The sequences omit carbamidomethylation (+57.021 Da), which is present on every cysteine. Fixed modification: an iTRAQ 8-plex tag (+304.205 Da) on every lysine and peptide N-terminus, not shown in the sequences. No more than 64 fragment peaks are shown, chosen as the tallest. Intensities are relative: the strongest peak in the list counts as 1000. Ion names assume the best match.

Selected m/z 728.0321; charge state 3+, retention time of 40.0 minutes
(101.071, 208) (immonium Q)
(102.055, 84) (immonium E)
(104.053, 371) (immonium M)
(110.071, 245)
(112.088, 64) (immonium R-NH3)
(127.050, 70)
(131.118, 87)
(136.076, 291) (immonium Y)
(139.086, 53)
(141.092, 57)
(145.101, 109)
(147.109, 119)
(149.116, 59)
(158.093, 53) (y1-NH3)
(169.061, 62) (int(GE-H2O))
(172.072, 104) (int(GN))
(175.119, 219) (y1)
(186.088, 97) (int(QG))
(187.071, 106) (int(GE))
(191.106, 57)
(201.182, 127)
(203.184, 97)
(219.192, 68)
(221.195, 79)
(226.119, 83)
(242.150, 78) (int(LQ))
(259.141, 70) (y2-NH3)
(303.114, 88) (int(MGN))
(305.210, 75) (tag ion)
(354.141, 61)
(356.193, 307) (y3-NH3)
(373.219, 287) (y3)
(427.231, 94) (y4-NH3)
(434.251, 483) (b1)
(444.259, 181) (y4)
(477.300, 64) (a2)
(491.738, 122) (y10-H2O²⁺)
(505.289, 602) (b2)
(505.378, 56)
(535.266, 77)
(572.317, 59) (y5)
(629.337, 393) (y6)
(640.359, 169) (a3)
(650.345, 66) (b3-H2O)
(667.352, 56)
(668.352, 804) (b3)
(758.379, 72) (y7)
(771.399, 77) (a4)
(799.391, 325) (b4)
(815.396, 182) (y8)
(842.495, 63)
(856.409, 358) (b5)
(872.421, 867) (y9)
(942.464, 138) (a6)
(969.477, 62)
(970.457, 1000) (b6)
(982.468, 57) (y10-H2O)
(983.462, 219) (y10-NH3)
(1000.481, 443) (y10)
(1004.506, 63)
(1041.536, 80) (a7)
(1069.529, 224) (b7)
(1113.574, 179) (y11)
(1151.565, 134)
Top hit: EAYMGNVLQGGEGQAPTR
Estimated probability: 99%
Chemical formula: C85[13C]7H148N27[15N]O31S; Mass error: -2.1 ppm; Matched intensity: 84%; Species: Capra hircus

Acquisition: The sample comes from Capra hircus. Digestion: trypsin. Which instrument? Q Exactive HF.